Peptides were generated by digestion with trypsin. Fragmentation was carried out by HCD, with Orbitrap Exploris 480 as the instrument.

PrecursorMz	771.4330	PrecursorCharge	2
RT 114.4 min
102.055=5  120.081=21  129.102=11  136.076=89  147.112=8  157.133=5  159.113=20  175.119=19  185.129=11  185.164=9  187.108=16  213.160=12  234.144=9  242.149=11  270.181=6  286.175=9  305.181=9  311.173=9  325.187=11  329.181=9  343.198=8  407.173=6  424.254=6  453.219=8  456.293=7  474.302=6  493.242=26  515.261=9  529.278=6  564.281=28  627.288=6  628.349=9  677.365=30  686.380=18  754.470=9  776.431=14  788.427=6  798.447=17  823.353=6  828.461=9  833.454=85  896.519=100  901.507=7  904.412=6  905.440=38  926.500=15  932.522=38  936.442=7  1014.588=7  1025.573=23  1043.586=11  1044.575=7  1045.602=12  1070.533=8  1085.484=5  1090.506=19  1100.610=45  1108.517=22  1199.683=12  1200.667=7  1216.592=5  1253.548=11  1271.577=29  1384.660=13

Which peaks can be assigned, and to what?
y1 +R 175.119 | y4 +VTV 474.302 | y6 +PD 686.380 | y8 +PL 896.519 | y9 +F 1043.586 | y10 +G 1100.610 | y11 +V 1199.683 | b2 +IA 185.129 | b3 +G 242.149 | b4 +T 343.198 | y4-H2O 456.293 | y9-H2O 1025.573 | b4-H2O 325.187 | b5-H2O 424.254 | b7-H2O 628.349 | a2 157.133 | internal-AGTV 329.181 | Imm-F 120.081

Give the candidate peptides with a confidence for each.
1. IAGTVGFPLPDVTVR (confidence 0.90)

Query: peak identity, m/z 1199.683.
The ion at m/z 1199.683 is y11, corresponding to the last 11 residues (VGFPLPDVTVR), charge 1+.

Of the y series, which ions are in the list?
y1, y4, y6, y8, y9, y10 and y11.

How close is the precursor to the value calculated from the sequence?
From the calculated m/z, 771.4379, an error of -6.4 ppm follows.

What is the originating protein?
Malonyl CoA synthetase (matB, Q1MKL6, Rhizobium johnstonii), residues 317 to 331; the same sequence is also encoded elsewhere (other genes: 11).